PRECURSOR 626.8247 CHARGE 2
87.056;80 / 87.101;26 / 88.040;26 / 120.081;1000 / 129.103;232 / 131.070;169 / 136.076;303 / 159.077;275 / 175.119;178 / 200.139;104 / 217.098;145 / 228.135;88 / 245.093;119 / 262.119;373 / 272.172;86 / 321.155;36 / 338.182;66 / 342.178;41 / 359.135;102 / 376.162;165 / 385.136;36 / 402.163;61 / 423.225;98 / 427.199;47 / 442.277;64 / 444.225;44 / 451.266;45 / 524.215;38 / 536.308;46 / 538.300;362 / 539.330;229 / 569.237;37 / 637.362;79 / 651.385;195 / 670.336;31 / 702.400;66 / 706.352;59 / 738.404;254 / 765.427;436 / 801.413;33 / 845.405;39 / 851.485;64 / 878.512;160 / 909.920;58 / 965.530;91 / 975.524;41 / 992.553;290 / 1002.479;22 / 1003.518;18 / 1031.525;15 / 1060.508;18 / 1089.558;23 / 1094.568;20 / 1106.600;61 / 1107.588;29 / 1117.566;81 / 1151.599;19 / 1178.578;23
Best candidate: TGENITTLFEK
Certainty: 0.99
Modified residues: none
Elemental formula: C55H89N13O20
Theoretical neutral mass: 1251.6347 Da
Mass error: +0.1 ppm
Cleavages seen: 8 of 10
Protein: Ras-related protein Rab-5B (RAB5b, Q76NM7)
Residues: 179-189
Protein's organism: Plasmodium falciparum
Fragment matches: imm N (87.056) | imm F (120.081) | y1-H2O (129.103) | b2 (159.077) | b4-NH3 (385.136) | b4 (402.163) | y3 (423.225) | y4 (536.308) | y5 (637.362) | y6 (738.404) | y7 (851.485) | y8 (965.530) | y9 (1094.568) | y10 (1151.599)

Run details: The sample under study is from Plasmodium falciparum 3D7. Experimental condition: strain: 3D7. Enzymatic digestion was performed using trypsin. Run on Q Exactive HF-X, fragmented with HCD.